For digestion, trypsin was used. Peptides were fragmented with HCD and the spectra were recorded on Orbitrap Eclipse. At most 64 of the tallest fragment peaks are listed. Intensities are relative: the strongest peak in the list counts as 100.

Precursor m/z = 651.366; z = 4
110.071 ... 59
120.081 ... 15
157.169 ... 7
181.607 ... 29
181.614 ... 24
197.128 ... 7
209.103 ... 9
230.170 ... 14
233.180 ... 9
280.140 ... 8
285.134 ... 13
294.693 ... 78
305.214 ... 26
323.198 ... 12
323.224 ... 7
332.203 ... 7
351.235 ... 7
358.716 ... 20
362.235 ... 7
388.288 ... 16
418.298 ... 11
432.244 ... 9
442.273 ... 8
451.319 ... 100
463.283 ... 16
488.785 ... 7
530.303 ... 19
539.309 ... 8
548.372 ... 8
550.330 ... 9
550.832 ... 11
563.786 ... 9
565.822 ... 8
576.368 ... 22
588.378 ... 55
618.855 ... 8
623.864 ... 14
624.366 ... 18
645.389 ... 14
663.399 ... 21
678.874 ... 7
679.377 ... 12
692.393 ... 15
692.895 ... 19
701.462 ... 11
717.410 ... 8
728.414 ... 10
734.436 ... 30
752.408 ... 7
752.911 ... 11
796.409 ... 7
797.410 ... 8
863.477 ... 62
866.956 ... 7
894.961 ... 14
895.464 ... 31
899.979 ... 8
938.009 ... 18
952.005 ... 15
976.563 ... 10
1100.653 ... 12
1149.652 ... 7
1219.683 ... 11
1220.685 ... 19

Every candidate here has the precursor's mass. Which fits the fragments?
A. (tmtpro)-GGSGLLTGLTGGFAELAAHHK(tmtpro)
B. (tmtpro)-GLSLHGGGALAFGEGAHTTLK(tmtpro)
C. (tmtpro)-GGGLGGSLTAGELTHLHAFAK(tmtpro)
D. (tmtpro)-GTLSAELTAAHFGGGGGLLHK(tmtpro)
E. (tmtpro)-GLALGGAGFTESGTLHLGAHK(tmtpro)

D.

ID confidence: 0.90
Explained peaks: H immonium (110.071) | F immonium (120.081) | int(AH) (209.103) | int(AAH) (280.140) | int(HF) (285.134) | y2++ (294.693) | whole tag (305.214) | y3++ (351.235) | b1 (362.235) | y1 (451.319) | b2 (463.283) | a3 (548.372) | y9++ (550.330) | y9++ 13C (550.832) | b3 (576.368) | y2 (588.378) | y10++ (623.864) | y10++ 13C (624.366) | b4-H2O (645.389) | b4 (663.399) | b11++ (678.874) | y11++ (692.393) | y11++ 13C (692.895) | y3 (701.462) | b5 (734.436) | b12++ (752.408) | b12++ 13C (752.911) | b6 (863.477) | b17++ (894.961) | b7 (976.563) | b10 (1219.683)